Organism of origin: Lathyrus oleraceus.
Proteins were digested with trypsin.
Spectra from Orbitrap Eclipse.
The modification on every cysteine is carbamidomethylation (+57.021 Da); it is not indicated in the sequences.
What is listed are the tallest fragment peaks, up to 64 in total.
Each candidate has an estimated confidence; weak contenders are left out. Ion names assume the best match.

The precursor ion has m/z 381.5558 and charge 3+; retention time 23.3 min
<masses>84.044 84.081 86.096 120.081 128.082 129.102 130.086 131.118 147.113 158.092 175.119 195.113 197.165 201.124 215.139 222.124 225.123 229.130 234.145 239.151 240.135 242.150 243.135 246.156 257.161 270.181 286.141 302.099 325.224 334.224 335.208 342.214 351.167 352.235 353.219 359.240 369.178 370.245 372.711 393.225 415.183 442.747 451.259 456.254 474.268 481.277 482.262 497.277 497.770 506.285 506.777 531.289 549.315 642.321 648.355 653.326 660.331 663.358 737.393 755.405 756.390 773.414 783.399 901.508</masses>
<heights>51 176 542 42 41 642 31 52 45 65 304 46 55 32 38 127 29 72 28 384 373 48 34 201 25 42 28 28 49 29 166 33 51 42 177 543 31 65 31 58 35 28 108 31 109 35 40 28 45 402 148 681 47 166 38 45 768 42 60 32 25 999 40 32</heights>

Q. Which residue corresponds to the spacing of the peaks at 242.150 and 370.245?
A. The interval measures 128.095 and matches lysine (K), residue mass 128.095.

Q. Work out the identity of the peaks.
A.
773.414  y7+
660.331  y6+
531.289  y5+
359.240  y3+
86.096  L/I immonium
506.285  y9-H2O++
175.119  y1+
246.156  y2+
353.219  b3-NH3+
84.081  K-NH3 immonium
642.321  y6-H2O+
506.777  y9-NH3++
474.268  y4+
451.259  y8++
229.130  y2-NH3+
158.092  y1-NH3+
370.245  b3+
84.044  E-H2O immonium
242.150  b2+
352.235  b3-H2O+
215.139  int(LE-CO)
415.183  int(LEGD)
243.135  int(LE)
342.214  y3-NH3+
755.405  y7-H2O+
901.508  y8+
456.254  y4-H2O+
225.123  b2-NH3+
442.747  y8-NH3++
302.099  int(EGD)
286.141  int(GDL)
756.390  y7-NH3+
257.161  int(QK)

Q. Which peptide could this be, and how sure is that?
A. IQKLEGDLAR
How sure: 99%

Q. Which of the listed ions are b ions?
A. b2 and b3.